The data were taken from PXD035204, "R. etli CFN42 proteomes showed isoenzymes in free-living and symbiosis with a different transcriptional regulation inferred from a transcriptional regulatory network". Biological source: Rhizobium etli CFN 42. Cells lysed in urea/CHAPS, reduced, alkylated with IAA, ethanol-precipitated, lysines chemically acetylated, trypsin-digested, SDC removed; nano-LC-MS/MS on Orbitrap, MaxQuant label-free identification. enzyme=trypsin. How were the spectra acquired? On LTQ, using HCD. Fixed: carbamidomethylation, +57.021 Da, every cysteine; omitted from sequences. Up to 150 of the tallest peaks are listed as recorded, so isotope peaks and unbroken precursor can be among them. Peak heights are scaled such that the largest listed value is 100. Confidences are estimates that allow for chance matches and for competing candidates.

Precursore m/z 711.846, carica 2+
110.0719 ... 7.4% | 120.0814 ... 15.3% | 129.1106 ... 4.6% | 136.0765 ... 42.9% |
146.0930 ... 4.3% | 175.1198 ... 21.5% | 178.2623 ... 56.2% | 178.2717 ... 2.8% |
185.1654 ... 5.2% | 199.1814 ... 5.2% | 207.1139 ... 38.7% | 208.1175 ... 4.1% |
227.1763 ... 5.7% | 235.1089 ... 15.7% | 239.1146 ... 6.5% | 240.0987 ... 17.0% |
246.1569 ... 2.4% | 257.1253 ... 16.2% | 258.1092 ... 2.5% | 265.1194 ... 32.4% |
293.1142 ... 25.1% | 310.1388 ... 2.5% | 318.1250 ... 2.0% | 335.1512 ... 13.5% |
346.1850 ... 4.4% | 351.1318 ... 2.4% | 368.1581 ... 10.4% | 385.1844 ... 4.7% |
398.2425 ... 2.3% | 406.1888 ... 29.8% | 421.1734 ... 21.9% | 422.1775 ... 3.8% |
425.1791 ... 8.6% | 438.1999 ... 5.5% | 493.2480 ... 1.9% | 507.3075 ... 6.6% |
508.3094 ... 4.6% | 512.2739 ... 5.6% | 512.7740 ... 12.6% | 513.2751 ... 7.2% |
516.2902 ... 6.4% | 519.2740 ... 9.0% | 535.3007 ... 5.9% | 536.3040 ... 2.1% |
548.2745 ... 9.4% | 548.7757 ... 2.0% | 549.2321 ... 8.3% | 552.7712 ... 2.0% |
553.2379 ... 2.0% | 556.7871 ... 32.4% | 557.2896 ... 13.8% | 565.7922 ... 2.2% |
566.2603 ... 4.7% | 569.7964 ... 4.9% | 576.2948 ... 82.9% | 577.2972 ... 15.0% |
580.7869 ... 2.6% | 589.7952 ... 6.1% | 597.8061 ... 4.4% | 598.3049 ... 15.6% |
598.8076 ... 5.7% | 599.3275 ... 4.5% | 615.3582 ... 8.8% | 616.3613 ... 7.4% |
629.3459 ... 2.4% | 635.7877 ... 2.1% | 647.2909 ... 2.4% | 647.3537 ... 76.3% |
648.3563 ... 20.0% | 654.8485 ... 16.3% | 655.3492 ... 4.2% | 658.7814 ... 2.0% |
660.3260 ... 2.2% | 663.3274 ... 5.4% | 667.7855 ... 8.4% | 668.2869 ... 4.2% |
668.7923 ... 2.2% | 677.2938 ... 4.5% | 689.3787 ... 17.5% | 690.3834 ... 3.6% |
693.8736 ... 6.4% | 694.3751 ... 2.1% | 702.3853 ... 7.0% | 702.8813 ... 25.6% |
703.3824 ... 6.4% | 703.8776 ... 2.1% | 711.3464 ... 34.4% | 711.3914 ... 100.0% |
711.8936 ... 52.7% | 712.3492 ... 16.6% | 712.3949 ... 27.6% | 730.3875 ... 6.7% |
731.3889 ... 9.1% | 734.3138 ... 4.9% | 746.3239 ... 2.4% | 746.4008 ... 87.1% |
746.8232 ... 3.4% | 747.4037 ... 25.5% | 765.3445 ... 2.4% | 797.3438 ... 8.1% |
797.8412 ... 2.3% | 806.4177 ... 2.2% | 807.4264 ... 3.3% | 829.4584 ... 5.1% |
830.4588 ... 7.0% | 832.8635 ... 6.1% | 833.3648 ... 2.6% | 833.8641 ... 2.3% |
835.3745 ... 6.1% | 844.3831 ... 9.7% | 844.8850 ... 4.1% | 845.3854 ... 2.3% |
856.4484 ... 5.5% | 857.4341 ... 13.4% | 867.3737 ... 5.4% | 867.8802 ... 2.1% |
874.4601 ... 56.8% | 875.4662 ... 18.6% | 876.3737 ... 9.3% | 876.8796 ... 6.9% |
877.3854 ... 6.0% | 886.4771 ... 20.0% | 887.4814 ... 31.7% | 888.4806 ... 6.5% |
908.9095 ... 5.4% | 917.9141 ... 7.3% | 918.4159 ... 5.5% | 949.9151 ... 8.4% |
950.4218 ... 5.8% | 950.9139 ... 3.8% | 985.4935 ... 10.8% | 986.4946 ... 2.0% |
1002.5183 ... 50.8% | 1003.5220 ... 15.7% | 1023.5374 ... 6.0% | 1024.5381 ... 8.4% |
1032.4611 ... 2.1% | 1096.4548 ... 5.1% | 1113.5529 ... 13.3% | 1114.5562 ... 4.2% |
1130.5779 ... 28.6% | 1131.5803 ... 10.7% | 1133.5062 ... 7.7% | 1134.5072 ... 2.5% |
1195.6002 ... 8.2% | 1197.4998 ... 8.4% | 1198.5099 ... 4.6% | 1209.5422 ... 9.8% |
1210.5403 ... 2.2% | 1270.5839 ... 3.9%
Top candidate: YEQQQGIGLACR, very strong, 99%
Modifications: only the fixed ones
Share of listed intensity explained: 40%
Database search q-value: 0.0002
Source protein: Probable dihydrodipicolinate synthase protein (RHE_CH03876, Q2K3G4)
Taxon: Rhizobium etli
Neutral mass: 1421.677 Da
Order taken from the database: Y1-E2
Ion assignments: 175.12 y1, 335.15 y2, 406.19 y3, 519.27 y4, 576.29 y5, 689.38 y6, 746.40 y7, 874.46 y8, 1002.52 y9, 1130.58 y10, 565.79 y10++, 293.11 b2, 421.17 b3, 549.23 b4, 677.29 b5, 734.31 b6, 318.13 y2-NH3, 857.43 y8-NH3, 985.49 y9-NH3, 493.25 y9-NH3++, 1113.55 y10-NH3, 265.12 a2, 240.10 int(EQ-H2O), 257.13 int(QQ), 258.11 int(EQ), 385.18 int(QQQ), 136.08 immonium Y, 422.18 b3 iso1, 577.30 y5 iso1, 690.38 y6 iso1, 747.40 y7 iso1, 875.47 y8 iso1, 986.49 y9-NH3 iso1, 1003.52 y9 iso1, 1114.56 y10-NH3 iso1, 1131.58 y10 iso1
Apparently also in the isolation window: ILGNHGVDVAVNGR, 2+, precursor 710.89. Ions: 227.18 b2, 346.19 y3, 398.24 b4, 516.29 y5, 535.30 b5, 615.36 y6, 730.39 y7, 806.42 b8, 829.46 y8, 886.48 y9, 1023.54 y10